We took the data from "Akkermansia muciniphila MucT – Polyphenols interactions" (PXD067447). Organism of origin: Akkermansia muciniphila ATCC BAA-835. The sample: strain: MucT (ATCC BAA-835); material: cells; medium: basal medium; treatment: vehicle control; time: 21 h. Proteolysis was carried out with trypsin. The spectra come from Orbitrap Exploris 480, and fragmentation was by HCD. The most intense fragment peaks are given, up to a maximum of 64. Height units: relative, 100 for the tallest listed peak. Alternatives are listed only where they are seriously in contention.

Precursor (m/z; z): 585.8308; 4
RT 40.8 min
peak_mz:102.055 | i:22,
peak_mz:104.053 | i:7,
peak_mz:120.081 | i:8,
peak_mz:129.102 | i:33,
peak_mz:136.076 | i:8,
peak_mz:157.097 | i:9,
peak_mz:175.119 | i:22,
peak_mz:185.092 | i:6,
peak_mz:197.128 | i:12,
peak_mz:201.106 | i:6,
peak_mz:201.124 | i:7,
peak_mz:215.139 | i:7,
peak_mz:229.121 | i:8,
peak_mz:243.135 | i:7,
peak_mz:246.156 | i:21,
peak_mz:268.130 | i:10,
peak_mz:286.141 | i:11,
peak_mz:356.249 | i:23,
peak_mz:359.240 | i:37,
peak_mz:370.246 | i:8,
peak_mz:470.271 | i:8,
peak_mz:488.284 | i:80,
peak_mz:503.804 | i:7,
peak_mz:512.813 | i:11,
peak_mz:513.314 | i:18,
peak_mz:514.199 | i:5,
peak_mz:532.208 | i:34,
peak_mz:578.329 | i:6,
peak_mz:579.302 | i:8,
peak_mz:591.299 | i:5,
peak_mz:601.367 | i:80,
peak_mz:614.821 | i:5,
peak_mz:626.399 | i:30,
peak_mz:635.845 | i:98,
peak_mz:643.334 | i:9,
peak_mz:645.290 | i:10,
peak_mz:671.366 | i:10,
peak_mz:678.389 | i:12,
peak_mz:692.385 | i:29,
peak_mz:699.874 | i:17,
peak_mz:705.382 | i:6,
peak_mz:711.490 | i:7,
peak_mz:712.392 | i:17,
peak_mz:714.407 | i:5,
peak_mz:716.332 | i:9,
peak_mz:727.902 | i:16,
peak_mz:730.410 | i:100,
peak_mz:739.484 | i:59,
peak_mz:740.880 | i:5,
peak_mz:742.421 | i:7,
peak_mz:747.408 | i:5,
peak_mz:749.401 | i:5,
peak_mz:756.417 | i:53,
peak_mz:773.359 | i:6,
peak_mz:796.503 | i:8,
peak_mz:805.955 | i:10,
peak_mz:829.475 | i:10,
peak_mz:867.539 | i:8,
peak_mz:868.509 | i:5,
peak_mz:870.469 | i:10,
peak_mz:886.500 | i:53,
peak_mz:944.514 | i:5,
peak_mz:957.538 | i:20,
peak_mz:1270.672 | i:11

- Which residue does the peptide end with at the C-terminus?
  R (arginine).

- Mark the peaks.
  y1 +R (175.119); y2 +A (246.156); y3 +L (359.240); y4 +E (488.284); y5 +I (601.367); y6 +E (730.410); y7 +V (829.475); y8 +G (886.500); y9 +A (957.538); b4 (513.314); b5 +I (626.399); b6 +I (739.484); b6++ (370.246); b9++ +PST (512.813); b10++ +M (578.329); b11 +D (1270.672); b11++ (635.845); b12++ +L (692.385); b13++ +A (727.902); b14++ +G (756.417); b15++ +V (805.955); b16++ +E (870.469); y4-H2O (470.271); y6-H2O (712.392); b9-H2O++ (503.804); b14-H2O++ (747.408); a6 (711.490); int. GV-CO (129.102); int. GV (157.097); int. PS (185.092); int. EI-CO (215.139); int. EI (243.135); int. PST-H2O (268.130); int. PST (286.141); int. PSTMD (532.208); int. PSTMDL (645.290); immonium E (102.055); immonium M (104.053)

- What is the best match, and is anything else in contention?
  KRLDIIPSTMDLAGVEIELAR 99%